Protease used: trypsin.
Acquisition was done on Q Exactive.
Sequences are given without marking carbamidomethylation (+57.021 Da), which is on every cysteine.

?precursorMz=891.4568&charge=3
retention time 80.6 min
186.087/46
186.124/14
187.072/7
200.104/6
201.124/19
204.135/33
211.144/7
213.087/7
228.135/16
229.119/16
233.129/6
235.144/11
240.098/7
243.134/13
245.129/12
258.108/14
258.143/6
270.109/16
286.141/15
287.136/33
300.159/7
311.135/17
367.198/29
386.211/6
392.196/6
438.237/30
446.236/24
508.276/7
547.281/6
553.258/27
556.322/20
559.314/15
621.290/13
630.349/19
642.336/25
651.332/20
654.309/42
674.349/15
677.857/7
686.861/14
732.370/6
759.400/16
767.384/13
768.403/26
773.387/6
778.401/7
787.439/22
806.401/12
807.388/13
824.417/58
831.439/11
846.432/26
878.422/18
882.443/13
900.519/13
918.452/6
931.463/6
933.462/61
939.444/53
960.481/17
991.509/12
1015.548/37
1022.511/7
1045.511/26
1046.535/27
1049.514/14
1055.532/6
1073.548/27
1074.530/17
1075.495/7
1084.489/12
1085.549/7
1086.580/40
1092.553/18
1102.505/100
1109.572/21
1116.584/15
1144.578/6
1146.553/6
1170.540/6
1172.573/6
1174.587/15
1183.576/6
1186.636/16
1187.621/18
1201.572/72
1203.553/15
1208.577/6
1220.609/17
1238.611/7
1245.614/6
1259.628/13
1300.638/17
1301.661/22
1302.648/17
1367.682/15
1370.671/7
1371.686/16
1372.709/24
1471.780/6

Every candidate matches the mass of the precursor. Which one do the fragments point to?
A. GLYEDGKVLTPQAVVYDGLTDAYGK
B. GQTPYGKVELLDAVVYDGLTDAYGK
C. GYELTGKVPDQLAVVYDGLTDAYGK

B: GQTPYGKVELLDAVVYDGLTDAYGK. Number of matched b and y ions: 17 for A, 24 for B and 18 for C.

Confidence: 0.99
Ion assignments:
b2	186.087
y2-H2O	186.124
int(DA)	187.072
int(VE-CO)	201.124
y2	204.135
int(VE)	229.119
int(EL)	243.134
b3-NH3	270.109
int(DAV)	286.141
b3	287.136
y3	367.198
y4	438.237
y5	553.258
b12-H2O 2+	642.336
b12 2+	651.332
y6	654.309
int(PYGKVE)	674.349
b13-H2O 2+	677.857
b13 2+	686.861
b7	732.370
y7	767.384
y8-H2O	806.401
y8-NH3	807.388
y8	824.417
b8	831.439
y9	939.444
b9	960.481
b10	1073.548
y10-H2O	1084.489
y10	1102.505
b22-H2O 2+	1144.578
y11-H2O	1183.576
b11	1186.636
y11	1201.572
y12	1300.638
b12	1301.661
y13	1371.686
b13	1372.709
b14	1471.780